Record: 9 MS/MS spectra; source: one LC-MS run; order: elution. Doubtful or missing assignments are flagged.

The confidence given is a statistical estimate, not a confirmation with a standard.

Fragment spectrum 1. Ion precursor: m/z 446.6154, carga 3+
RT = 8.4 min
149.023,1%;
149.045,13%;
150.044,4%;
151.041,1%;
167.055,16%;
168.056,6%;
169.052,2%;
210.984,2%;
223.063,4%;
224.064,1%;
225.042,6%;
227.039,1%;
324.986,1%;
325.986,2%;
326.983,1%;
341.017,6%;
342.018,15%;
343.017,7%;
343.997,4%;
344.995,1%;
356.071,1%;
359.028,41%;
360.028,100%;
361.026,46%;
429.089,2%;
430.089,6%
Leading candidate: no confident match

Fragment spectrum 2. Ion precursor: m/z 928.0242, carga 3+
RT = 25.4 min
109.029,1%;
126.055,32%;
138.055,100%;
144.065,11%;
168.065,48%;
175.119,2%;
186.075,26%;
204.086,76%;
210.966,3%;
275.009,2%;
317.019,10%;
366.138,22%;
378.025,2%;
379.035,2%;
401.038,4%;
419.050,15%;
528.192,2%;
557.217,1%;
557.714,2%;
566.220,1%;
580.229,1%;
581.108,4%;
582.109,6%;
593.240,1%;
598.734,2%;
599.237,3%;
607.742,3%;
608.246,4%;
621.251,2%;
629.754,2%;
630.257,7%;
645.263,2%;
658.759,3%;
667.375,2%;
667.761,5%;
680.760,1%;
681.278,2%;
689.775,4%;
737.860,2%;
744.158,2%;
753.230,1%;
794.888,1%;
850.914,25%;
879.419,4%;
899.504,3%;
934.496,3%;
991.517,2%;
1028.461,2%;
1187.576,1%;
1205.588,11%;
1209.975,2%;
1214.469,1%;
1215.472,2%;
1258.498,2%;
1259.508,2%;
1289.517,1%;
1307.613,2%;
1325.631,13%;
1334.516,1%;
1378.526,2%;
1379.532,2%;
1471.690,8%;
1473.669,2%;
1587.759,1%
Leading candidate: unknown

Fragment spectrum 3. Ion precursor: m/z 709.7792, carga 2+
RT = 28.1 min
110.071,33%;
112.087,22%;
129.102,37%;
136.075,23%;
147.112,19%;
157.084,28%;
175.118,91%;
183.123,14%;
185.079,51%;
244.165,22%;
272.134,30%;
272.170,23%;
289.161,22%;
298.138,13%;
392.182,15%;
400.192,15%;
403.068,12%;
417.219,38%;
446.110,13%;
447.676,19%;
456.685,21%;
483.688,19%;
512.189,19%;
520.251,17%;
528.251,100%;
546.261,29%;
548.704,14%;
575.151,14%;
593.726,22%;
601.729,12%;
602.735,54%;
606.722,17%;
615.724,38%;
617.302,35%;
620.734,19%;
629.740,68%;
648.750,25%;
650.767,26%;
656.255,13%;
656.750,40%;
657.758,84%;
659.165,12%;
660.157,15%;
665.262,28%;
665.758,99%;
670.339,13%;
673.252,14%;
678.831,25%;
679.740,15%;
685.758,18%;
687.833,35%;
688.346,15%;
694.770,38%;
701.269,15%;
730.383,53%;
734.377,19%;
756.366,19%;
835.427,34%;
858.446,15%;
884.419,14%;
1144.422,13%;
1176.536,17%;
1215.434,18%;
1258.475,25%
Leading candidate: unknown

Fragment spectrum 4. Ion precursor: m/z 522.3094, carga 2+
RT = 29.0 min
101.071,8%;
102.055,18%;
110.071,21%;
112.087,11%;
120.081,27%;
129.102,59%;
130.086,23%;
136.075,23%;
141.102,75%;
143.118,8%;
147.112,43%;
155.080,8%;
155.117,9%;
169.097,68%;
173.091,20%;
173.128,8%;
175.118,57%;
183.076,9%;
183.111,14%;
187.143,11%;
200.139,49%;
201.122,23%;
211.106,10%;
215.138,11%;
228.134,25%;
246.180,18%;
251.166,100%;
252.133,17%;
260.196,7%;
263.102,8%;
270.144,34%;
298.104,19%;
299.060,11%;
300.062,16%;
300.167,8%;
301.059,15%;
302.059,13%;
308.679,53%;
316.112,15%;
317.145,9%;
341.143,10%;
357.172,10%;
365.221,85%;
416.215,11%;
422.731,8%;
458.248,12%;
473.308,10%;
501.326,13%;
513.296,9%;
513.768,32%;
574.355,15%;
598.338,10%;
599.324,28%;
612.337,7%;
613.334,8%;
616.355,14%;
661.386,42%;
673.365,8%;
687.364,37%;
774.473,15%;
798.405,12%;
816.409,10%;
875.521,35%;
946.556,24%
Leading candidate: unknown

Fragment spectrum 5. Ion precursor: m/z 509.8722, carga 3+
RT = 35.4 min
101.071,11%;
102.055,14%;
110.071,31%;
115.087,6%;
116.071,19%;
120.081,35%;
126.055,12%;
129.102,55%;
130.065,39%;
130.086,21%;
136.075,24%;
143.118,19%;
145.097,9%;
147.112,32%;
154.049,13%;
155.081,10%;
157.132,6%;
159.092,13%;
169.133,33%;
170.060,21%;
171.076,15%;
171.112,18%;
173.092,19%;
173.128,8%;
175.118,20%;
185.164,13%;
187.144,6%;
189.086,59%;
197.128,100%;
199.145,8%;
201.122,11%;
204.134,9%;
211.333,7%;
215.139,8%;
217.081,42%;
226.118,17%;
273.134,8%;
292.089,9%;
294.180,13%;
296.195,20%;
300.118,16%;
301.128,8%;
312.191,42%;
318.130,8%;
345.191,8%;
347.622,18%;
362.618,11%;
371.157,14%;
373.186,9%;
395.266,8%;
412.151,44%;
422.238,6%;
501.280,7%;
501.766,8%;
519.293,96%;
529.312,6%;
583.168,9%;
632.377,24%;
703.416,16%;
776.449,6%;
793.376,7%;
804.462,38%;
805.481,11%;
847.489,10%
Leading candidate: no confident match

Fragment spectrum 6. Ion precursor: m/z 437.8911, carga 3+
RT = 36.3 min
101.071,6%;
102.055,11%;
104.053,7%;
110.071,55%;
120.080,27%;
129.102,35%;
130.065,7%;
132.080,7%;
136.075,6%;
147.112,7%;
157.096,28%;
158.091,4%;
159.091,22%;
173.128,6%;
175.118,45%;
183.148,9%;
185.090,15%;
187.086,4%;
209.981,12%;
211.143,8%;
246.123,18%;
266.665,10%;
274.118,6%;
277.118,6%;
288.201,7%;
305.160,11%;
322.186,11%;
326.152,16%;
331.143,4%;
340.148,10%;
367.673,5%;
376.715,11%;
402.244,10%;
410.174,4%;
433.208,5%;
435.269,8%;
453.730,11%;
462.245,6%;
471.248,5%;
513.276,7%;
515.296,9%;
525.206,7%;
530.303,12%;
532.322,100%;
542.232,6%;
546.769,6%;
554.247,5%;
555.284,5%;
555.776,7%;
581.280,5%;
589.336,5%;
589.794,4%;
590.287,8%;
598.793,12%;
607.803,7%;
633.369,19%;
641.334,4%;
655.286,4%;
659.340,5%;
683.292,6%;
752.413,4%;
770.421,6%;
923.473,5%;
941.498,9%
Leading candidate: unassigned

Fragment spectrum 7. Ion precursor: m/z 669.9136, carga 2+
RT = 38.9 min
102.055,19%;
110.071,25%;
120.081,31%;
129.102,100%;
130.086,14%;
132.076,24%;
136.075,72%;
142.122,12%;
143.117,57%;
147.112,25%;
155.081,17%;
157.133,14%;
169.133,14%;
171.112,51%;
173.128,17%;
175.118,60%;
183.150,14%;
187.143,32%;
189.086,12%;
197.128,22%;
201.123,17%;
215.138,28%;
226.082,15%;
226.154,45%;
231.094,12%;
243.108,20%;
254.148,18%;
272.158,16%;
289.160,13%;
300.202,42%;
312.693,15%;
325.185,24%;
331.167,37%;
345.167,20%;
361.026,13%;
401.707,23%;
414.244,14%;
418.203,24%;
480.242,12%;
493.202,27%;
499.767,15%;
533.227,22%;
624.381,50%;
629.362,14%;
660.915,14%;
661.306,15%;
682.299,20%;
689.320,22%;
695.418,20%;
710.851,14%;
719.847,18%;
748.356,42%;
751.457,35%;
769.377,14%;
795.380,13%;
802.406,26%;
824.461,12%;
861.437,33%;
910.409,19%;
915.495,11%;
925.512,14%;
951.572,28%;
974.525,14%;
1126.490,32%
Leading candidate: unknown

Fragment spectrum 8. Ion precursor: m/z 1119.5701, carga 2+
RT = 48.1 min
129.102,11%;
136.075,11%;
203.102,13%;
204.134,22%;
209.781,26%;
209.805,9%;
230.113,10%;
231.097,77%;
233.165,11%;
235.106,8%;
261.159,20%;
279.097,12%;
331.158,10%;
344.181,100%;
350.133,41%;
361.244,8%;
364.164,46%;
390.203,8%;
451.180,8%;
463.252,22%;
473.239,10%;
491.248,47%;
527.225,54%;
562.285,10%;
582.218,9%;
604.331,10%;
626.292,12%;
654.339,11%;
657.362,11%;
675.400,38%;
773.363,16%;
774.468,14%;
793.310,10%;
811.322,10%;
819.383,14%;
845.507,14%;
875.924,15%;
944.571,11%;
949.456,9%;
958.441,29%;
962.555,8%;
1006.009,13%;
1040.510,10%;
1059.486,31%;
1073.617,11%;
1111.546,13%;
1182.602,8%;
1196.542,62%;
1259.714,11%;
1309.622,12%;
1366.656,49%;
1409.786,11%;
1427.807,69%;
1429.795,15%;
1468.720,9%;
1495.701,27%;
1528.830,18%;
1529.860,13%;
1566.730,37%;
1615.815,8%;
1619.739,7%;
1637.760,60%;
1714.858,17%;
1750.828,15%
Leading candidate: not identified

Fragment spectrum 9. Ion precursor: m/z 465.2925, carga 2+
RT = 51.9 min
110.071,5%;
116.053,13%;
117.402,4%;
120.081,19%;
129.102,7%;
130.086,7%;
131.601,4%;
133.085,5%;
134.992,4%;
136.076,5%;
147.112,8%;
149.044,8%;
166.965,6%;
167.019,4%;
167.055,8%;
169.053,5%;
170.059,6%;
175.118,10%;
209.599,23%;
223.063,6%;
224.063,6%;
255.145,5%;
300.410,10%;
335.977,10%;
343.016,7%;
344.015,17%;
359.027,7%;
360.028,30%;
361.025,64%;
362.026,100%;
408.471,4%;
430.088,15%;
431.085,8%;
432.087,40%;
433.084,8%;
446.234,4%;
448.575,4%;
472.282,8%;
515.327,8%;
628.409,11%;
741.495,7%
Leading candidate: TSLLGLAVR
Conf.: 85%
Mods: none | Calculated mass: 928.5706 Da | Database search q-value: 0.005 | Protein: Guanylyl cyclase C (Gucy2c, Q3UWA6) | Order not shown by the fragments: T1-S2, G5-V8
Matched peaks:
y1: 175.118
y5: 515.327
y6: 628.409
y7: 741.495

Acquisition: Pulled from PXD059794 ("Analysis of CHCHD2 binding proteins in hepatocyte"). The biological source of the sample is Mus musculus. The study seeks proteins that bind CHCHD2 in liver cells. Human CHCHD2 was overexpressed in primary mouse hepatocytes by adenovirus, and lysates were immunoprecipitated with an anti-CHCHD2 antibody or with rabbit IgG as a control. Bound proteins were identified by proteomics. The protein sample was treated with trypsin for digestion. Instrument for these spectra: Q Exactive HF.